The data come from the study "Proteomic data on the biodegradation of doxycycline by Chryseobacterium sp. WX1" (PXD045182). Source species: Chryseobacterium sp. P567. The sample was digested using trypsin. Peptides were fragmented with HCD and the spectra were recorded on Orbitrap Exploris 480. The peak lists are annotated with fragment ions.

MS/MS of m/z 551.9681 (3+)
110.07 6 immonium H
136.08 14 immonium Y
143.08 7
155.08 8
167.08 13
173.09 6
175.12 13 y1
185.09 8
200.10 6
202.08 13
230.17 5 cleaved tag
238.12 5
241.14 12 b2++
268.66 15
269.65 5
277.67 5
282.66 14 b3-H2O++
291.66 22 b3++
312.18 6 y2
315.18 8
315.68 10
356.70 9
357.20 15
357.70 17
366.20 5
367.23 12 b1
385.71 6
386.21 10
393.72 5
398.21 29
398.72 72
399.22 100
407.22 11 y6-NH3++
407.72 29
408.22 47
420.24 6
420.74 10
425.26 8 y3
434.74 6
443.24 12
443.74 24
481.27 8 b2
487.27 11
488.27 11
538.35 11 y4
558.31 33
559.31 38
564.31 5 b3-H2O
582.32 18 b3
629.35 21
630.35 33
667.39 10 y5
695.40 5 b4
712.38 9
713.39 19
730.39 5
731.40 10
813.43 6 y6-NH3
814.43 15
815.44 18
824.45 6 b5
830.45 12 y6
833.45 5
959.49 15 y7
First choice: [TMT6plex]-HNTIEYEIIHR 99%
PTMs: a TMT 6/10/11-plex tag on the N-terminus
Monoisotopic mass: 1652.8837 Da
Intensity explained: 23%
Backbone bonds with an ion: 10 of 10
Protein: Peptide chain release factor H (EU348_13450, A0A411DP38)
Stretches of unproven order: none